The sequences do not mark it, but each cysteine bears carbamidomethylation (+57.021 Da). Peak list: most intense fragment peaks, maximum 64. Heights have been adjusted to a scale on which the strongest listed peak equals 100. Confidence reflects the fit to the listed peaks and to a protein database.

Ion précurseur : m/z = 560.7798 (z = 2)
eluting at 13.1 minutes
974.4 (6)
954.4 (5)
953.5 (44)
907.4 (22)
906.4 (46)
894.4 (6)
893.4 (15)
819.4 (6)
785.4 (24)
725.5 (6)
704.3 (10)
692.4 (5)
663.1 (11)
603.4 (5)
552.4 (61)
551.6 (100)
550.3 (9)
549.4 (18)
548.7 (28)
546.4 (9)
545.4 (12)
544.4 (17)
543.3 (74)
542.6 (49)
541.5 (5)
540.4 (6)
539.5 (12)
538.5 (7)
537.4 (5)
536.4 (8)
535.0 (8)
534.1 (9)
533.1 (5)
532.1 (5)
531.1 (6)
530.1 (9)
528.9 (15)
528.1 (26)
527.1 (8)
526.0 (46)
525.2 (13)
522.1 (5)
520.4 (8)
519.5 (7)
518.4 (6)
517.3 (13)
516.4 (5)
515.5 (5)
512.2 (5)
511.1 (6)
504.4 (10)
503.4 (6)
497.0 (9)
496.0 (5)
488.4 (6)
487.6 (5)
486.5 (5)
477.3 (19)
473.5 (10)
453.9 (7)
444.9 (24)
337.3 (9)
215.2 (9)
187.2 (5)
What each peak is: y4 488.4; y5 603.4; y6 704.3; y7 819.4; y8 906.4; y8^2 453.9; y9^2 504.4; b2 215.2; b9 974.4; a2 187.2; precursor-18^2 551.6; y8 isotope 907.4
Peptide: LTSDTDQNVK - 80% / LTSTDPMIDK - 15%
Another sequence also explains some of the peaks.

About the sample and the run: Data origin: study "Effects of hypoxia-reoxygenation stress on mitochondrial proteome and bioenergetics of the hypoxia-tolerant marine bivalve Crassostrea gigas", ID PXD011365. Biological source: Magallana gigas. Recorded for this sample: material: gill mitochondria; extract: phosphoprotein-enriched mitochondrial proteins. Protein digestion was performed with trypsin. Fragmentation: CID. Fragment m/z values are accurate only to about 0.5.